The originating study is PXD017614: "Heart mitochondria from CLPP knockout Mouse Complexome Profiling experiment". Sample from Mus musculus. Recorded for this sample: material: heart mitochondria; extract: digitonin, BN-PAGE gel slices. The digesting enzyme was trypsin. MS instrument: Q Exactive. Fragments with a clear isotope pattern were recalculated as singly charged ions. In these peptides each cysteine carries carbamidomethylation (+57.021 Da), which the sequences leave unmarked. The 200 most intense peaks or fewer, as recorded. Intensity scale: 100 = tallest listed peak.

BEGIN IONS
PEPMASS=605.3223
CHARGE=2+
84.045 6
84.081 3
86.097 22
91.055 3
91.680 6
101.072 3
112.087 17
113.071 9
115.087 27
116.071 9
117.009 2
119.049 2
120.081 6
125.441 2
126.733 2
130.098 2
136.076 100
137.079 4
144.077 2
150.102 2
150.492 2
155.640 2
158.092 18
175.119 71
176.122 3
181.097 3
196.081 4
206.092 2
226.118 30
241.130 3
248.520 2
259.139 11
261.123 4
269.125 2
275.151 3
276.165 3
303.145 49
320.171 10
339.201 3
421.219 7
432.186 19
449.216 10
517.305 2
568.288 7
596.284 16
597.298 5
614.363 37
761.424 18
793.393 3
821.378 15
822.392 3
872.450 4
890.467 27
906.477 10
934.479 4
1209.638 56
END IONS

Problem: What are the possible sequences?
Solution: YREFPQLTR
Certainty: very high, 99%
Could also be: n/a

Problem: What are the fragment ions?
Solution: 84.05 imm(E-H2O) | 86.10 imm(L/I) | 101.07 imm(Q) | 112.09 imm(R-NH3) | 120.08 imm(F) | 136.08 imm(Y) | 137.08 imm(Y) isotope | 158.09 y1-NH3 | 175.12 y1 | 176.12 y1 isotope | 226.12 internal PQ | 259.14 y2-NH3 | 276.17 y2 | 303.15 b2-NH3 | 320.17 b2 | 339.20 internal PQL | 421.22 a3 | 432.19 b3-NH3 | 449.22 b3 | 517.31 y4 | 568.29 a4 | 596.28 b4 | 614.36 y5 | 761.42 y6 | 793.39 a6 | 821.38 b6 | 872.45 y7-H2O | 890.47 y7 | 906.48 a7 | 934.48 b7 | 1209.64 precursor